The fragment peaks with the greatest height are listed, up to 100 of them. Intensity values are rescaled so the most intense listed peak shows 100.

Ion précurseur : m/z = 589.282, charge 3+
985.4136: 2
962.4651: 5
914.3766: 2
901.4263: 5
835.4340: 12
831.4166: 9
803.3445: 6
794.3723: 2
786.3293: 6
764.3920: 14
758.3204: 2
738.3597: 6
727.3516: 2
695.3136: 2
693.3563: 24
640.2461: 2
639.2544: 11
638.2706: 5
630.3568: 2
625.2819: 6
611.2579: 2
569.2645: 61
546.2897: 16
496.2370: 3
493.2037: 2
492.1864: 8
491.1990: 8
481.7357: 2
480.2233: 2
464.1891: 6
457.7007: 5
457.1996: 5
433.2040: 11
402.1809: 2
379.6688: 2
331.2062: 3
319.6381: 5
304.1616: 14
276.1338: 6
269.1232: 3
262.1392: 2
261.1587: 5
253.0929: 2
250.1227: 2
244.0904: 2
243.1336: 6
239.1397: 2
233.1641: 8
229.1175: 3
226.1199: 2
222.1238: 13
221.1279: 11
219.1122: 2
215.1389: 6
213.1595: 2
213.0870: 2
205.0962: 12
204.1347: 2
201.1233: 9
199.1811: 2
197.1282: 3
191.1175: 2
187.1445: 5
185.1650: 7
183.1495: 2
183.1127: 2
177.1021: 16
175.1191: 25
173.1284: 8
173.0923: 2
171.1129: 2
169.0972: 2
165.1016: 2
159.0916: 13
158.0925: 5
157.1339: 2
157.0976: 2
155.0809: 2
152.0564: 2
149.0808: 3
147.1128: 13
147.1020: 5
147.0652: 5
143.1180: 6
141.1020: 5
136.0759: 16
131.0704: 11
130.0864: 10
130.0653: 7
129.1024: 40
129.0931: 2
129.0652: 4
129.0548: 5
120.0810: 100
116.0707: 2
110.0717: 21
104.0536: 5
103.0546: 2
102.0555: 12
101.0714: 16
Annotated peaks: 175.1191 y1, 304.1616 y2, 433.2040 y3, 546.2897 y4, 693.3563 y5, 764.3920 y6, 835.4340 y7, 803.3445 b6, 402.1809 b6²⁺, 158.0925 y1-NH3, 491.1990 b4-H2O, 492.1864 b4-NH3, 638.2706 b5-H2O, 639.2544 b5-NH3, 319.6381 b5-H2O²⁺, 786.3293 b6-NH3, 914.3766 b7-NH3, 457.1996 b7-H2O²⁺, 457.7007 b7-NH3²⁺, 985.4136 b8-NH3, 493.2037 b8-NH3²⁺, 101.0714 a1, 191.1175 internal-AF-CO, 215.1389 internal-LE-CO, 219.1122 internal-AF, 233.1641 internal-FL-CO, 243.1336 internal-LE, 244.0904 internal-QD, 253.0929 internal-DH, 261.1587 internal-FL, 276.1338 internal-FQ, 102.0555 imm. E, 110.0717 imm. H, 120.0810 imm. F
Ranked matches:
- QQDHFFQAAFLEER - very strong, 99%
Elemental formula: C80H112N22O24
Backbone bonds with an ion: 8 of 13
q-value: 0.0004
Source protein: Pleckstrin (PLEK, P08567)
Protein's organism: Homo sapiens
Observed mass: 1764.824 Da
Residues the ladder does not order: Q1-F6

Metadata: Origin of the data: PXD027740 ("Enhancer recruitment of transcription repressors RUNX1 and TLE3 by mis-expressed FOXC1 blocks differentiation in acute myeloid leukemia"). Sample from Homo sapiens. Conditions of this sample: strain: Fujioka; material: cultured cells, crosslinked nuclear lysate; clinical group: acute myeloid leukemia; treatment: FOXC1 antibody pull-down; extract: RIME immunoprecipitate. Enzyme: trypsin. Instrument: Q Exactive; fragmentation: HCD.